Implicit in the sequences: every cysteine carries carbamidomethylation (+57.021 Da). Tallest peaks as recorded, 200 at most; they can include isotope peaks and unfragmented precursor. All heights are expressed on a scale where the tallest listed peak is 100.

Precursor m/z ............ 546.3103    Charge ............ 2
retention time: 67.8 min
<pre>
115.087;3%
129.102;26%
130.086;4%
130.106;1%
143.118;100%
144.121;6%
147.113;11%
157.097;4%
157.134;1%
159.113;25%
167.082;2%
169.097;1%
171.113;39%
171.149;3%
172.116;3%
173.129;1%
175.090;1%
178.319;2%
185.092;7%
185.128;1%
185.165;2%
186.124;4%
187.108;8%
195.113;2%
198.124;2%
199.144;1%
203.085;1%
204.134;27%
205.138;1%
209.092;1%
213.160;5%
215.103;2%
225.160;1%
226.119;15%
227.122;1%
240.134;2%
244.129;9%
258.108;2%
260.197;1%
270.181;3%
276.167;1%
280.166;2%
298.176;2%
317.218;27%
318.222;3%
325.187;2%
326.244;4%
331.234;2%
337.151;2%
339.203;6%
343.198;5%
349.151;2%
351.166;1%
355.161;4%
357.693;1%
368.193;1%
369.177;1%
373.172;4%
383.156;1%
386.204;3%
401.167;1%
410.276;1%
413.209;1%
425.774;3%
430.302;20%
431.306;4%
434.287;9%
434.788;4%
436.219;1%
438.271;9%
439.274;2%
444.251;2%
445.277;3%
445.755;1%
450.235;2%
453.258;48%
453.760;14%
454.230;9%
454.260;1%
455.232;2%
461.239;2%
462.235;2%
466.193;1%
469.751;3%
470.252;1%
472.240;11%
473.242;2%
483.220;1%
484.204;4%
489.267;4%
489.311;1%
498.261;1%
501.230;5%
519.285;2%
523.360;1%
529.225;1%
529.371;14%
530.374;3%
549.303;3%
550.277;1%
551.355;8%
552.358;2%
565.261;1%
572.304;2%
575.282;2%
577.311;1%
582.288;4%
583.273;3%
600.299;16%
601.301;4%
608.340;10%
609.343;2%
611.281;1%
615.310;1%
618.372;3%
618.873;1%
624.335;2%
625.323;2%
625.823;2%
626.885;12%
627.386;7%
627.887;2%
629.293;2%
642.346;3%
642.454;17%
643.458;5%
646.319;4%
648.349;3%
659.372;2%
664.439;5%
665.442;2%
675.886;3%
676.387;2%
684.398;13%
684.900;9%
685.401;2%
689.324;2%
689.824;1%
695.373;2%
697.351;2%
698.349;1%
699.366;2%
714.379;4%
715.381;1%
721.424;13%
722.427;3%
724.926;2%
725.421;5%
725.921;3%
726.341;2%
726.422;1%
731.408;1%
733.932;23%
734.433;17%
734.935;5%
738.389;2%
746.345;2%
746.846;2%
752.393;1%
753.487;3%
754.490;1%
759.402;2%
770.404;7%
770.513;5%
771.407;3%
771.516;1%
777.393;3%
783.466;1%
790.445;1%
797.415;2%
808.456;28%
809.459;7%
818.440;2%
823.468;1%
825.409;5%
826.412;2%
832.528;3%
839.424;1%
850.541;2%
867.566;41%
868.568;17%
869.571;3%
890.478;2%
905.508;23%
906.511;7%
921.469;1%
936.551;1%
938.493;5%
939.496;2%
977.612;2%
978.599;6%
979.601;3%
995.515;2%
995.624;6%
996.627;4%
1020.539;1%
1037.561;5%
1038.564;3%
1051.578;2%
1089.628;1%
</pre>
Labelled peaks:
147.11 → y1 +K
260.20 → y2 +L
331.23 → y3 +A
445.28 → y4 +N
608.34 → y5 +Y
721.42 → y6 +I
808.46 → y7 +S
905.51 → y8 +P
453.26 → y8++
187.11 → b2 +SV
129.10 → y1-H2O
130.09 → y1-NH3
790.45 → y7-H2O
444.25 → y8-H2O++
169.10 → b2-H2O
159.11 → a2
280.17 → internal PSI-H2O
298.18 → internal PSI
349.15 → internal YNA
461.24 → internal PSIY
462.24 → internal IYNA
575.28 → internal PSIYN
646.32 → internal PSIYNA
130.11 → y1-H2O 13C
453.76 → y8++ 13C
454.26 → y8++ 13C2
609.34 → y5 13C
722.43 → y6 13C
809.46 → y7 13C
906.51 → y8 13C
Candidate: SVPSIYNALK
Estimated probability: 99%
Not ruled out: n/a
Modifications: none | Theoretical neutral mass: 1090.6023 Da | Precursor error: +3.5 ppm | Intensity explained: 24%

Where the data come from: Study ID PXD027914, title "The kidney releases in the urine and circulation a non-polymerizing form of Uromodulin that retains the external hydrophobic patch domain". Experimental condition: organism: Homo sapiens; method: Orbitrap Fusion Lumos, trypsin digest, EThcD. The enzyme used for digestion was trypsin. Acquired with HCD fragmentation.